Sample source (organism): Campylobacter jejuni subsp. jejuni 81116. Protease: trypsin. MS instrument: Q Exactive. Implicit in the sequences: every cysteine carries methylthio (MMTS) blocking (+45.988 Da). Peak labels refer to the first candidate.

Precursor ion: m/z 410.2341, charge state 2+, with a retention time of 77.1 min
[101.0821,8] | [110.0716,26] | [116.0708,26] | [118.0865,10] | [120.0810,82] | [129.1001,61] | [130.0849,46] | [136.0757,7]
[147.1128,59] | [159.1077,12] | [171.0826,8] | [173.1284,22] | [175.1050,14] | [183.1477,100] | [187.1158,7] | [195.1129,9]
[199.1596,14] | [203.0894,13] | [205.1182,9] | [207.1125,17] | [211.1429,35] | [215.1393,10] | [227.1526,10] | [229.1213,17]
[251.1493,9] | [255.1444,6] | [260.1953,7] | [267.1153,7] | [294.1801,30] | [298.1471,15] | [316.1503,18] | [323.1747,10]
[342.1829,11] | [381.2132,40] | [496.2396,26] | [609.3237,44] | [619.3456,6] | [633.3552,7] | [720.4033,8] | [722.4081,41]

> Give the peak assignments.
147.1128: y1
294.1801: y2
381.2132: y3
496.2396: y4
609.3237: y5
722.4081: y6
211.1429: b2
130.0849: y1-17
183.1477: a2
316.1503: internal LDS
120.0810: imm F

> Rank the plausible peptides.
PLLDSFK (99%)

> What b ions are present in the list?
b2.

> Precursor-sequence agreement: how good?
Referenced to the computed m/z of 410.2342, the error is -0.2 ppm.

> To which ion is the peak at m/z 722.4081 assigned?
What appears at m/z 722.4081 is y6, namely the last 6 residues (LLDSFK), charge 1+.